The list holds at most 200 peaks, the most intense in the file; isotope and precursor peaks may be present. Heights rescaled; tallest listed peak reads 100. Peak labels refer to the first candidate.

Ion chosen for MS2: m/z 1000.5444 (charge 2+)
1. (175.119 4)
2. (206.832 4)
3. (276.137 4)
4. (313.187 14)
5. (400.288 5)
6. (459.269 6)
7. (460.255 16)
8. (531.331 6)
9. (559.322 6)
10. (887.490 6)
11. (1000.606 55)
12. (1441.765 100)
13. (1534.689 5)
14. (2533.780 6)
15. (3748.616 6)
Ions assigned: 175.119 [y1]; 559.322 [y4]; 1441.765 [b12]
Suggested sequence: SVVSWHYLINEIDRIR
ID confidence: tentative, 60%

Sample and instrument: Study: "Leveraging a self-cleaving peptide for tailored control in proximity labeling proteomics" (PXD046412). The biological material was derived from Homo sapiens. Sample details: material: cells; extract: streptavidin pull-down of biotinylated proteins. For digestion, trypsin was used. Mass spectrometer: Q Exactive HF. The software merged each recognised isotope cluster into one peak at charge 1.